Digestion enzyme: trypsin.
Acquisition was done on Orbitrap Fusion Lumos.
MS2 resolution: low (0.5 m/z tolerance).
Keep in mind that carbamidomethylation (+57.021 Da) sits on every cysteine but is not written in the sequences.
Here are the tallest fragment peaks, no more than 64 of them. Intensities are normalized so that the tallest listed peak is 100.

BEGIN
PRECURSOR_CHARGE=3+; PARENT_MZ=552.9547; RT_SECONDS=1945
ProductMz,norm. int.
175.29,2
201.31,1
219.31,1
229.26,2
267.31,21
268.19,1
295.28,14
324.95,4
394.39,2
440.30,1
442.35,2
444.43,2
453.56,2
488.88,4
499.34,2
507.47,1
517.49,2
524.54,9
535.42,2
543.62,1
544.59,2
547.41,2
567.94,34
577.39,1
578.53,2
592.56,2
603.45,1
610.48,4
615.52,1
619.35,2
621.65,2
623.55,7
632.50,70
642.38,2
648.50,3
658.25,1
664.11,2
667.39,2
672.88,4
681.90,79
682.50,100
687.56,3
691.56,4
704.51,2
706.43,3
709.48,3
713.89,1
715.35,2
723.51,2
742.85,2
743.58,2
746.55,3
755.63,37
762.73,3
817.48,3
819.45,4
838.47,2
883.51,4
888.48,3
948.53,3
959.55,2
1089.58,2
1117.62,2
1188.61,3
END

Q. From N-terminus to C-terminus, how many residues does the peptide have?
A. Length: 15 residues.

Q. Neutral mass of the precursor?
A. The value is 1655.842 Da, the product of (m/z − 1.00728) and 3.

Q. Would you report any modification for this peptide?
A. No reportable modification.

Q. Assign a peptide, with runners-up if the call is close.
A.
1. FFVESAAAADRFAVR	very high

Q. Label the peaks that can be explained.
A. {"267.31": "a2", "295.28": "b2", "324.95": "y5++", "453.56": "y8++", "488.88": "y9++", "524.54": "y10++", "567.94": "y11++", "610.48": "b5", "623.55": "y12-H2O++", "632.50": "y12++", "648.50": "y5", "681.90": "y13++", "755.63": "y14++"}

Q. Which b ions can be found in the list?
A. b2 and b5.

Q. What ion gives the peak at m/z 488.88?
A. You are looking at y9++ at m/z 488.88, which corresponds to the last 9 residues (AAADRFAVR), charge 2+.

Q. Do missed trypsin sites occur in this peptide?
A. The sequence shows 1: after R11.